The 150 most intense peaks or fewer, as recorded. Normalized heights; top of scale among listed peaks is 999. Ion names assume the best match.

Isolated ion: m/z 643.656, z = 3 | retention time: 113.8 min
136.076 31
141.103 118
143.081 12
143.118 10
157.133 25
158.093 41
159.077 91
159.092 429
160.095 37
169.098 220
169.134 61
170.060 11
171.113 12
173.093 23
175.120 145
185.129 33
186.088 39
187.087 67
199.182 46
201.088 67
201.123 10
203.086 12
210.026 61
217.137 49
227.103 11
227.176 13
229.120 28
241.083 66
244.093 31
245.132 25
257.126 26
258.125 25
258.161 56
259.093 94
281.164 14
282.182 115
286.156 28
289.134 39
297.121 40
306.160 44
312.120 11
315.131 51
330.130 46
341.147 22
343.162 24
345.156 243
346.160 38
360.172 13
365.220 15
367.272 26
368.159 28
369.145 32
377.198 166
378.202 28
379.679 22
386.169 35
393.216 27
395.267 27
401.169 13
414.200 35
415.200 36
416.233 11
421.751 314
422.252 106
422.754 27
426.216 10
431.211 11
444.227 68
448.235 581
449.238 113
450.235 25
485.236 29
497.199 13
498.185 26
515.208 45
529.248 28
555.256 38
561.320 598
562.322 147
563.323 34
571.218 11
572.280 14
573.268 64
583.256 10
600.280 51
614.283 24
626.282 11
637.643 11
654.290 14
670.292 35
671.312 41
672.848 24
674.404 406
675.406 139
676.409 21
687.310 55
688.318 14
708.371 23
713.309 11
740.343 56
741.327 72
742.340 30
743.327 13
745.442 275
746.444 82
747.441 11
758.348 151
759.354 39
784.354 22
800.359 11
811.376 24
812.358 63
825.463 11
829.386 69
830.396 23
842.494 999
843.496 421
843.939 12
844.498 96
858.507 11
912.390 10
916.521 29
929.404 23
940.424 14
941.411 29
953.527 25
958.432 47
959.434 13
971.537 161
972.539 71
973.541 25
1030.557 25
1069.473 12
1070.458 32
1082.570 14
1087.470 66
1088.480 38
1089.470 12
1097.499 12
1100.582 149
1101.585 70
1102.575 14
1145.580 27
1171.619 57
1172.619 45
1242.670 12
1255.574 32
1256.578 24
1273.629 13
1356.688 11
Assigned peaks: 175.120 y1, 306.160 y2, 377.198 y3, 448.235 y4, 561.320 y5, 281.164 y5^2+, 674.404 y6, 745.442 y7, 842.494 y8, 421.751 y8^2+, 971.537 y9, 1100.582 y10, 1171.619 y11, 1356.688 y13, 159.077 b2, 345.156 b3, 444.227 b4, 573.268 b5, 687.310 b6, 758.348 b7, 829.386 b8, 958.432 b9, 1087.470 b10, 1255.574 b12, 158.093 y1-NH3, 289.134 y2-NH3, 360.172 y3-NH3, 431.211 y4-NH3, 825.463 y8-NH3, 953.527 y9-H2O, 1082.570 y10-H2O, 426.216 b4-H2O, 555.256 b5-H2O, 670.292 b6-NH3, 740.343 b7-H2O, 741.327 b7-NH3, 811.376 b8-H2O, 812.358 b8-NH3, 940.424 b9-H2O, 941.411 b9-NH3, 416.233 a4, 141.103 int PA-CO, 143.081 int AA, 157.133 int AL-CO, 169.098 int PA, 173.093 int AE-CO, 185.129 int AL, 186.088 int NA, 199.182 int LI-CO, 201.088 int AE, 201.123 int VE-CO, 203.086 int AM, 227.103 int EP, 227.176 int LI, 229.120 int VE, 241.083 int EE-H2O, 244.093 int EN, 257.126 int NAA, 258.125 int AW, 258.161 int WV-CO, 259.093 int EE, 282.182 int PAL, 286.156 int WV, 297.121 int ENA-H2O, 312.120 int AEE-H2O, 315.131 int ENA, 330.130 int AEE, 343.162 int VEN, 386.169 int ENAA, 395.267 int PALI, 401.169 int AAEE, 414.200 int VENA, 415.200 int WVE, 159.092 imm W, 160.095 imm W 13C, 346.160 b3 13C, 378.202 y3 13C, 422.252 y8^2+ 13C, 422.754 y8^2+ 13C2, 449.238 y4 13C, 562.322 y5 13C, 563.323 y5 13C2, 675.406 y6 13C, 676.409 y6 13C2, 688.318 b6 13C, 746.444 y7 13C, 747.441 y7 13C2, 759.354 b7 13C, 830.396 b8 13C, 843.496 y8 13C, 844.498 y8 13C2, 959.434 b9 13C, 972.539 y9 13C, 973.541 y9 13C2, 1088.480 b10 13C, 1101.585 y10 13C, 1172.619 y11 13C, 1256.578 b12 13C
Best candidate: SAWVENAAEEPALIAAMR (confident)
Mods: none; Calculated monoisotopic mass: 1927.9462 Da; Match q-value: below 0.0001; Neutral mass: 1927.946 Da; Order not fixed by the main ion series: S1-A2

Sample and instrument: The digest was prepared with trypsin. Tandem mass spectra were obtained on Q Exactive.